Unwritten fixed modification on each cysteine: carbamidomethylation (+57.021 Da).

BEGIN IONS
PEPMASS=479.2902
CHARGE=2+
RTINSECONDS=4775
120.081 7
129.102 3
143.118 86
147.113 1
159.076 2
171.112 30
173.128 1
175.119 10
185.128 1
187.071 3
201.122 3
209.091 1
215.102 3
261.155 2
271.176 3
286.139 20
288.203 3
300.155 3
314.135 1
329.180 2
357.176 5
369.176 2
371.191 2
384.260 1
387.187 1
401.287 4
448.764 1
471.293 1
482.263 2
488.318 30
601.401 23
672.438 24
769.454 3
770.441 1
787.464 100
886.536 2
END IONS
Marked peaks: 175.12 is y1 +R, 288.20 is y2 +L, 401.29 is y3 +L, 488.32 is y4 +S, 601.40 is y5 +L, 672.44 is y6 +A, 787.46 is y7 +D, 886.54 is y8 +V, 171.11 is b2 +AV, 286.14 is b3 +D, 357.18 is b4 +A, 271.18 is y2-NH3, 384.26 is y3-NH3, 471.29 is y4-NH3, 769.45 is y7-H2O, 770.44 is y7-NH3, 143.12 is a2, 329.18 is a4, 159.08 is internal-DA-CO, 173.13 is internal-LS-CO, 185.13 is internal-AL, 187.07 is internal-DA, 201.12 is internal-LS, 215.10 is internal-VD, 300.16 is internal-DAL, 387.19 is internal-DALS
Best match: AVDALSLLR (high, 99%)
Formula: C42H76N12O13
Calculated mass: 956.5655 Da
Precursor error: +0.4 ppm
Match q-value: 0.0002
Neutral mass: 956.566 Da
Residues whose order the peaks leave open: none

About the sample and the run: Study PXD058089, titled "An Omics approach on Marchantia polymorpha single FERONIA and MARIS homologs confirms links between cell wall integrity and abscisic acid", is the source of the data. The sample material stems from Marchantia polymorpha. The sample: run type: fraction series; material: thallus with rhizoids; pooled conditions: Tak-1, Tak-2, Mpfer-1, Mpmri-1; extract: strong cation exchange fractionation; fraction: SCX fraction 7. Digest: trypsin. Precursors were fragmented using HCD; instrument: Q Exactive Plus.